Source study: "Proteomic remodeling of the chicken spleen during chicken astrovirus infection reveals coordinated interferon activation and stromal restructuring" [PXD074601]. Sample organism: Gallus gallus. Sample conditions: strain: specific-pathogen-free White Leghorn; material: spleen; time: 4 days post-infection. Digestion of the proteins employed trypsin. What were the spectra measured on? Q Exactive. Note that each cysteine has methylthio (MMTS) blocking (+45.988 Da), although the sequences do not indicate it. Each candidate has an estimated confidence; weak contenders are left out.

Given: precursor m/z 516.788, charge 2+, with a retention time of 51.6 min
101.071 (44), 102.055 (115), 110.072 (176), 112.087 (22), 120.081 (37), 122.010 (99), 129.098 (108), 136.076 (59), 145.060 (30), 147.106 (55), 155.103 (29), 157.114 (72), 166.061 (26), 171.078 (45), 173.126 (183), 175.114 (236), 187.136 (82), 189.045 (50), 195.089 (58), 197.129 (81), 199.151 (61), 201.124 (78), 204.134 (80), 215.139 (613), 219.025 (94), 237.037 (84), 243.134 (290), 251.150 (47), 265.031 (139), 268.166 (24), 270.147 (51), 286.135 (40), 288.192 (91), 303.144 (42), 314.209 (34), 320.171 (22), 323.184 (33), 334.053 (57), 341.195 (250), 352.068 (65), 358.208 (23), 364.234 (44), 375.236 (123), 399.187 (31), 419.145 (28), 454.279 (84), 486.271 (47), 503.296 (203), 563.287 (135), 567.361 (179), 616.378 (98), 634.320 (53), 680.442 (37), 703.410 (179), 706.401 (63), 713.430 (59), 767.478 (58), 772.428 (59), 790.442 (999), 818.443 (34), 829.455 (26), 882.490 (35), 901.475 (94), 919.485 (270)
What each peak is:
ion	m/z
y3 +SLR	375.236
y4 +Q	503.296
y5 +I	616.378
y6 +S	703.410
y7 +S	790.442
y8 +E	919.485
b2 +LE	243.134
y3-NH3	358.208
y4-NH3	486.271
y7-H2O	772.428
y8-H2O	901.475
b4-H2O	399.187
a2	215.139
SI internal	201.124
immonium Q	101.071
immonium E	102.055
immonium R-NH3	112.087
Top candidate: LESSIQSLR (prob. 99%)
Mods: none
Formula: C43H77N13O16
Share of listed intensity explained: 49%
Protein: IQ motif containing GTPase activating protein 2 (IQGAP2, A0A8V0Y7K9)
Residues: 1127-1135
Species: Gallus gallus
Stretches of unproven order: S7-R9
Probable co-eluting peptide: CDSILIHGK (2+), giving y2 204.134, b2 265.031, y3 341.195, y4 454.279, y5 567.361, y6 680.442, y7 767.478